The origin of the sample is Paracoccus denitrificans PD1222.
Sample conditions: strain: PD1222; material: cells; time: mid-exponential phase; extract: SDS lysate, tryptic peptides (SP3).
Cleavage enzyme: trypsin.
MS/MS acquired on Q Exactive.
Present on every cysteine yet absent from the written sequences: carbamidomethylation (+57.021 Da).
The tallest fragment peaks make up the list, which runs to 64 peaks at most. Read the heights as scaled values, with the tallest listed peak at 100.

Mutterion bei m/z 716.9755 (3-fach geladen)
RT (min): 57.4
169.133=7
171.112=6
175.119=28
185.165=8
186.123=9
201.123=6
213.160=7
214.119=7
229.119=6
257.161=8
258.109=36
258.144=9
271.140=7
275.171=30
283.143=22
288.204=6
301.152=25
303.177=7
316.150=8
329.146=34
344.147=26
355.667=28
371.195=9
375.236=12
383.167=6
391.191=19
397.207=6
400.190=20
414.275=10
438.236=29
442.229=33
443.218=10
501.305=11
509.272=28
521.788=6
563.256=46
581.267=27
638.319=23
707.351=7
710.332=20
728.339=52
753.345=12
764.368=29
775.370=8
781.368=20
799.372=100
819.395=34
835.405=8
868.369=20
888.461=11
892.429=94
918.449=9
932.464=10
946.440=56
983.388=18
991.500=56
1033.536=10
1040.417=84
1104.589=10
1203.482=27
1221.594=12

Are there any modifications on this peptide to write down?
None to report.

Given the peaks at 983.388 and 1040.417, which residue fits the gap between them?
That is a gap of 57.029, so it matches glycine (G) (residue mass 57.021).

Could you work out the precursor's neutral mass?
2147.905 Da, obtained as 3 × (m/z − 1.00728).

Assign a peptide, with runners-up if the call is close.
HGTSPTFAFYGDDDEAYQK
P(correct): 99%

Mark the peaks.
257.161 is y2-18, 258.144 is y2-17, 275.171 is y2, 355.667 is b7-18^2, 383.167 is b4, 400.190 is b8^2, 438.236 is y3, 509.272 is y4, 563.256 is b6-18, 581.267 is b6, 638.319 is y5, 710.332 is b7-18, 728.339 is b7, 753.345 is y6, 781.368 is b8-18, 799.372 is b8, 868.369 is y7, 918.449 is a9, 946.440 is b9, 983.388 is y8, 1040.417 is y9, 1203.482 is y10
Likely also present: AADALVGAGFGAAGER [z=2] - 175.119 is y1, 258.109 is b3, 329.146 is b4, 442.229 is b5, 707.351 is y7, 764.368 is y8, 835.405 is y9, 892.429 is y10, 991.500 is y11